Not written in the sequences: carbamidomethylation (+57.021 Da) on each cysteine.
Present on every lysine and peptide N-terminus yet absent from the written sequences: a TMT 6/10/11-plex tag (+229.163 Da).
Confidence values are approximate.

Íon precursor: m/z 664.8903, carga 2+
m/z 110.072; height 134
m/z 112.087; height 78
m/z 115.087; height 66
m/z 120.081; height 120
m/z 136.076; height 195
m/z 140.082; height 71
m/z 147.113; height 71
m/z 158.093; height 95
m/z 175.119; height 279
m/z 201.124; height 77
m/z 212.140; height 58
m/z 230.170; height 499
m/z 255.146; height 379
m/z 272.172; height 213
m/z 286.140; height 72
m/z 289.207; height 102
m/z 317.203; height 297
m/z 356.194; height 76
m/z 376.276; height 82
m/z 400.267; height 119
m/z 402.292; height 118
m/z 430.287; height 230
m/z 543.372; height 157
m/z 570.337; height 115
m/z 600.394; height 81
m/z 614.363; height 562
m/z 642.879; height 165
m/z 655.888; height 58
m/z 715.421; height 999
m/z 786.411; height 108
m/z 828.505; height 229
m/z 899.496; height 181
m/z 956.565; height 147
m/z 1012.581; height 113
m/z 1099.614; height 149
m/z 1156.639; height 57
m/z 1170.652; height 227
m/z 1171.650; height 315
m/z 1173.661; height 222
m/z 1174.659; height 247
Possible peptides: {"SILGDIQTPR": "high"}
PTMs: only the fixed ones; Formula: C55[13C]4H102N15[15N]O18; Calculated monoisotopic mass: 1327.7663 Da; Precursor mass error: -0.2 ppm; Matched intensity: 67%; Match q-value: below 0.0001; Residues whose order the peaks leave open: none
Peak assignments:
m/z 110.072; height 134; id ?
m/z 112.087; height 78; id imm(R-NH3)
m/z 115.087; height 66; id ?
m/z 120.081; height 120; id ?
m/z 136.076; height 195; id ?
m/z 140.082; height 71; id ?
m/z 147.113; height 71; id ?
m/z 158.093; height 95; id y(1)-NH3+
m/z 175.119; height 279; id y(1)+
m/z 201.124; height 77; id ?
m/z 212.140; height 58; id ?
m/z 230.170; height 499; id tag ion
m/z 255.146; height 379; id y(2)-NH3+
m/z 272.172; height 213; id y(2)+
m/z 286.140; height 72; id int LGD
m/z 289.207; height 102; id a(1)+
m/z 317.203; height 297; id b(1)+
m/z 356.194; height 76; id y(3)-NH3+
m/z 376.276; height 82; id ?
m/z 400.267; height 119; id ?
m/z 402.292; height 118; id a(2)+
m/z 430.287; height 230; id b(2)+
m/z 543.372; height 157; id b(3)+
m/z 570.337; height 115; id ?
m/z 600.394; height 81; id b(4)+
m/z 614.363; height 562; id y(5)+
m/z 642.879; height 165; id ?
m/z 655.888; height 58; id precursor-H2O++
m/z 715.421; height 999; id b(5)+
m/z 786.411; height 108; id y(7)+
m/z 828.505; height 229; id b(6)+
m/z 899.496; height 181; id y(8)+
m/z 956.565; height 147; id b(7)+
m/z 1012.581; height 113; id y(9)+
m/z 1099.614; height 149; id ?
m/z 1156.639; height 57; id ?
m/z 1170.652; height 227; id ?
m/z 1171.650; height 315; id ?
m/z 1173.661; height 222; id ?
m/z 1174.659; height 247; id ?

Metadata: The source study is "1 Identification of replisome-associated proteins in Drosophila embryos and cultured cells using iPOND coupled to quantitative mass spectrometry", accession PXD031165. Sample origin: Drosophila melanogaster. The sample: extract: iPOND streptavidin pull-down of EdU-labelled nascent chromatin; multiplexed conditions: EdU pulse and thymidine chase replicates. Protease for the digest: trypsin. The method of fragmentation was HCD.